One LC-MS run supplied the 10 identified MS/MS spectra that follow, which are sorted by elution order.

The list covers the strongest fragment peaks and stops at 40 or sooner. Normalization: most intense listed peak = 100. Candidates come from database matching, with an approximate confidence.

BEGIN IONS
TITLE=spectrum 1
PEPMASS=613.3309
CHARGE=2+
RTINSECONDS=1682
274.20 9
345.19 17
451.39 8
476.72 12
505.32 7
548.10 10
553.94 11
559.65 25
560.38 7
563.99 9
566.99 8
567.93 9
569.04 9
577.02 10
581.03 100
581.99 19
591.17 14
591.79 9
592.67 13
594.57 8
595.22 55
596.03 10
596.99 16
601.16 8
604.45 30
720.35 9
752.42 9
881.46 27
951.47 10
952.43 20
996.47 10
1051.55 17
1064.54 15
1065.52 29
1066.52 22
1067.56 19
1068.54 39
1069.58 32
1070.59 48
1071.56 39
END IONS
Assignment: [TMTpro]-SC[Carbamidomethyl]TVEAVR
ID confidence: probable
Formula: C44[13C]7H89N13[15N]2O17S
Calculated monoisotopic mass: 1224.6457 Da
Backbone bonds with an ion: 4 of 7
Labelled peaks: 274.20 is y2; 345.19 is y3; 604.45 is parent-H2O++; 752.42 is b4; 881.46 is b5; 952.43 is b6; 1051.55 is b7

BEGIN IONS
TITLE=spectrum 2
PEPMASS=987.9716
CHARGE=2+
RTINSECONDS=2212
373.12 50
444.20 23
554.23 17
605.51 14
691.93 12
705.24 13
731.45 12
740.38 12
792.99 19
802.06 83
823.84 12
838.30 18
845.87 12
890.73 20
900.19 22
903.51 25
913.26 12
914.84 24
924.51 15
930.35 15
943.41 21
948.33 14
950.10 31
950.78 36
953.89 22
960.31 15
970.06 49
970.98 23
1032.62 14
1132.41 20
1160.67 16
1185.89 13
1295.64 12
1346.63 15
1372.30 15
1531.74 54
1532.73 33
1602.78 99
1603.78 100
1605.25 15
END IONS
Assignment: [TMTpro]-GNQVEAEGADAGQAPEAG
ID confidence: probable
Formula: C74[13C]7H128N22[15N]2O33
Calculated monoisotopic mass: 1973.9251 Da
Backbone bonds with an ion: 6 of 17
Labelled peaks: 373.12 is y4; 444.20 is y5; 554.23 is y6-H2O; 903.51 is b6; 943.41 is y11; 1032.62 is b7; 1160.67 is b9; 1346.63 is b11; 1531.74 is b13; 1532.73 is b13 isotope; 1602.78 is b14; 1603.78 is b14 isotope

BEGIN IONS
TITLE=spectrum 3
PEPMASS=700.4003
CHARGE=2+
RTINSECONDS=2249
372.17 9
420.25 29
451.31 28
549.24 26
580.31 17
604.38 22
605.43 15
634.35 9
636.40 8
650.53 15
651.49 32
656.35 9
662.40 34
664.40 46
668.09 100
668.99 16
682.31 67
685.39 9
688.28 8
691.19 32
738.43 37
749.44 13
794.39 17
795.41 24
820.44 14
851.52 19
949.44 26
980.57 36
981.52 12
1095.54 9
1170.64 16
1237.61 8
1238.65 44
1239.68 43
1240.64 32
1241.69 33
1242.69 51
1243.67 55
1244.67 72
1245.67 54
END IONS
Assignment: [TMTpro]-DEISAEK[TMTpro]
ID confidence: confident
Formula: C48[13C]14H104N10[15N]4O21
Calculated monoisotopic mass: 1398.7852 Da
Backbone bonds with an ion: 6 of 6
Labelled peaks: 420.25 is b1; 451.31 is y1; 549.24 is b2; 580.31 is y2; 634.35 is a3 or y3-NH3; 651.49 is y3; 662.40 is b3; 691.19 is parent-H2O++; 738.43 is y4; 749.44 is b4; 820.44 is b5; 851.52 is y5; 949.44 is b6; 980.57 is y6; 981.52 is y6 isotope

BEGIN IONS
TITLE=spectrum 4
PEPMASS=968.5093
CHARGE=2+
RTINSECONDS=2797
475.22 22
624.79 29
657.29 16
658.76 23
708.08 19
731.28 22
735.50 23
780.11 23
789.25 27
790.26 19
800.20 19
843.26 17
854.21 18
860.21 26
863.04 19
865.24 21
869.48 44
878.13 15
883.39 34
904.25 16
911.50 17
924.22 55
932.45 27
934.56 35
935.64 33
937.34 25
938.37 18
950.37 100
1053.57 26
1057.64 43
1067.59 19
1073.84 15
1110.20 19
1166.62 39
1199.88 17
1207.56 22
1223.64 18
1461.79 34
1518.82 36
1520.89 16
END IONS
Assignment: [TMTpro]-LGPPTPGEPEAPAQDR
ID confidence: probable
Formula: C78[13C]7H135N21[15N]2O28
Calculated monoisotopic mass: 1935.0022 Da
Backbone bonds with an ion: 4 of 15
Labelled peaks: 475.22 is b2; 657.29 is y6; 731.28 is y14++; 883.39 is y8; 1053.57 is b8; 1166.62 is y11; 1461.79 is y14; 1518.82 is y15 or b13

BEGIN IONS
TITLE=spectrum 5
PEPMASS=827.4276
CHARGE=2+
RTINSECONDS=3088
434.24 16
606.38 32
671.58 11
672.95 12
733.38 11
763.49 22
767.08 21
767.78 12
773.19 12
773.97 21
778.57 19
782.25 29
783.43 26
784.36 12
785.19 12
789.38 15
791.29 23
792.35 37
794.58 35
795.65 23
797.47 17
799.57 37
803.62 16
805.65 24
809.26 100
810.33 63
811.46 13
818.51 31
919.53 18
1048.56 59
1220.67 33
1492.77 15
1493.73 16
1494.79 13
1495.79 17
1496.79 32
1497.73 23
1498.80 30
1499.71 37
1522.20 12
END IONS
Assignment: [TMTpro]-EGDEVTLIC[Carbamidomethyl]SAR
ID confidence: probable
Formula: C62[13C]7H117N17[15N]2O25S
Calculated monoisotopic mass: 1652.8364 Da
Backbone bonds with an ion: 3 of 11
Labelled peaks: 434.24 is b1; 606.38 is y5 or b3; 818.51 is parent-H2O++; 919.53 is y8; 1048.56 is y9; 1220.67 is y11

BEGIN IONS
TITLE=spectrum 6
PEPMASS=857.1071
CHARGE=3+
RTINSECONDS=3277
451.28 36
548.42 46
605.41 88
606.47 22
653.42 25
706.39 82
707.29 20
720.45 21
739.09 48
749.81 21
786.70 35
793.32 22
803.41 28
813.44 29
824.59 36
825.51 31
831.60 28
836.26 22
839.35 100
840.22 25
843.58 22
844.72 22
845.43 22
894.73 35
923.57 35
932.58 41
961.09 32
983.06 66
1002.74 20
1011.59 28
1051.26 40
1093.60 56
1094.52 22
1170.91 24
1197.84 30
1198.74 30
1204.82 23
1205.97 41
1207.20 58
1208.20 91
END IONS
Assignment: [TMTpro]-SQSLEEDFEGQATHTGPK[TMTpro]
ID confidence: probable
Formula: C98[13C]14H175N25[15N]4O39
Calculated monoisotopic mass: 2568.2953 Da
Backbone bonds with an ion: 8 of 17
Labelled peaks: 451.28 is y1; 548.42 is y2; 605.41 is y3; 606.47 is y3 isotope; 706.39 is y4; 707.29 is y4 isotope; 720.45 is b4; 739.09 is y11++; 813.44 is b12++; 843.58 is y5; 923.57 is b14-H2O++; 932.58 is b14++; 983.06 is b15++; 1011.59 is b16++; 1093.60 is b7; 1094.52 is b7 isotope

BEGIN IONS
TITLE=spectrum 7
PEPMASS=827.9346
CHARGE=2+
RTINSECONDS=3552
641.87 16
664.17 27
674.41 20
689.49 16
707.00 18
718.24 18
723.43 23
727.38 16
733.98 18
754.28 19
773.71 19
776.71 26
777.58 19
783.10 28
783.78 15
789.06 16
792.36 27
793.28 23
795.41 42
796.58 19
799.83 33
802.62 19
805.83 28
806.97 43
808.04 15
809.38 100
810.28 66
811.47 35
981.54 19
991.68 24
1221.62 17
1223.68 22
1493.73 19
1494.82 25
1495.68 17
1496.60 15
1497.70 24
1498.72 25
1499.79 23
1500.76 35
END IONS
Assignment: [TMTpro]-ETEFAVLEEQR
ID confidence: confident
Formula: C66[13C]7H116N16[15N]2O25
Calculated monoisotopic mass: 1653.8535 Da
Backbone bonds with an ion: 4 of 10
Labelled peaks: 674.41 is y5; 981.54 is b6; 991.68 is y8; 1221.62 is y10; 1223.68 is b8

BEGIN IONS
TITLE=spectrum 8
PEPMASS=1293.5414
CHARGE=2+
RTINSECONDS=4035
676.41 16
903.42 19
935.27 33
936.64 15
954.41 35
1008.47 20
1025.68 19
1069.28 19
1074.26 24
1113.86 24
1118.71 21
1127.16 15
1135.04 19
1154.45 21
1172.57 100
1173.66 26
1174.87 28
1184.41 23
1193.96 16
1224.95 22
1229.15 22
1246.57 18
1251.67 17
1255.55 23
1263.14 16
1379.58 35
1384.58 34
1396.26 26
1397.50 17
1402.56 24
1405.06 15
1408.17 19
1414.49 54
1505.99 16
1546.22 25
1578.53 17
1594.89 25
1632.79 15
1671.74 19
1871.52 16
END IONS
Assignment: [TMTpro]-FEEEDDDDDFPAPSDGYYR
ID confidence: probable
Formula: C107[13C]7H153N23[15N]2O44
Calculated monoisotopic mass: 2585.0679 Da
Backbone bonds with an ion: 4 of 18
Labelled peaks: 954.41 is b5; 1008.47 is y9-NH3; 1069.28 is b6; 1154.45 is y10-H2O; 1172.57 is y10; 1173.66 is y10 isotope; 1184.41 is b7; 1384.58 is y12-H2O; 1402.56 is y12; 1414.49 is b9; 1632.79 is y14

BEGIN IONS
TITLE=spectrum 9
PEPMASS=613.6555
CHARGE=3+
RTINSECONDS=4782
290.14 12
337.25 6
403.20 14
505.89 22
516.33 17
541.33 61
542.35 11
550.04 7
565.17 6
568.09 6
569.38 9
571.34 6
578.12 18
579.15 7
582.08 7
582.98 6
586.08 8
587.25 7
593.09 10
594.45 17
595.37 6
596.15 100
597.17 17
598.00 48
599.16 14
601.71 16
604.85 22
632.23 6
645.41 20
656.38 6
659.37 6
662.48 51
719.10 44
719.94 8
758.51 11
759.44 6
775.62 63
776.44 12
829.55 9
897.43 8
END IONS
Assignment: [TMTpro]-DC[Carbamidomethyl]TSELALELIDR
ID confidence: probable
Formula: C71[13C]7H132N18[15N]2O28S
Calculated monoisotopic mass: 1837.9416 Da
Backbone bonds with an ion: 7 of 12
Labelled peaks: 290.14 is y2; 403.20 is y3; 505.89 is b6++; 516.33 is y4; 541.33 is b7++; 598.00 is b8++; 645.41 is y5; 662.48 is b9++; 719.10 is b10++; 758.51 is y6; 759.44 is y6 isotope; 775.62 is b11++; 829.55 is y7; 897.43 is b5

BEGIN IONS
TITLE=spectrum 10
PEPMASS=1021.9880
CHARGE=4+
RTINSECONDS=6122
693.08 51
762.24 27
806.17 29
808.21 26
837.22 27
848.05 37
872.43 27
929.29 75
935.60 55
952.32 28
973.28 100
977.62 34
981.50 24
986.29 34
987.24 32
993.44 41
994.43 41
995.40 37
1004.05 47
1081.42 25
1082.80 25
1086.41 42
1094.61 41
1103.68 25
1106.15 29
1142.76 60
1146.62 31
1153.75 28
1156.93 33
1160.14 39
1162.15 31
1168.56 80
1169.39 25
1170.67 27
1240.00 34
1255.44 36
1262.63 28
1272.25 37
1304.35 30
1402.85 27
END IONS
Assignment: [TMTpro]-K[TMTpro]ADYQAVDDEIEANLEEFDISEDDIDDGFR
ID confidence: probable
Formula: C164[13C]14H268N38[15N]4O67
Calculated monoisotopic mass: 4083.9206 Da
Backbone bonds with an ion: 10 of 29
Labelled peaks: 693.08 is b7++; 808.21 is b9++; 837.22 is y7 or y14++; 872.43 is b10++; 929.29 is b11++; 952.32 is y8; 993.44 is b12++; 1081.42 is y9; 1086.41 is b14++ or b4; 1106.15 is y19-H2O++; 1142.76 is b15++; 1168.56 is y10; 1169.39 is y10 isotope; 1262.63 is b17-H2O++; 1402.85 is b19++

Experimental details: The sample originates from Homo sapiens. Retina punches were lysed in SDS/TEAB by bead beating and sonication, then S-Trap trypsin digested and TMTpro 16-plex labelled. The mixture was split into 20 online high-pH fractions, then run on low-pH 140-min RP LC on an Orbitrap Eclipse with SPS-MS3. Experimental condition: material: retina (macular punch inferior to fovea); mixed in multiplex: post-mortem interval 12 h and 18 h, 7 donors; fraction: high pH fraction 17% acetonitrile. Enzymatic digestion was performed using trypsin. The mass spectrometer used was Orbitrap Eclipse, with CID as the fragmentation method. Low-resolution MS/MS; allow 0.5 m/z on fragment masses.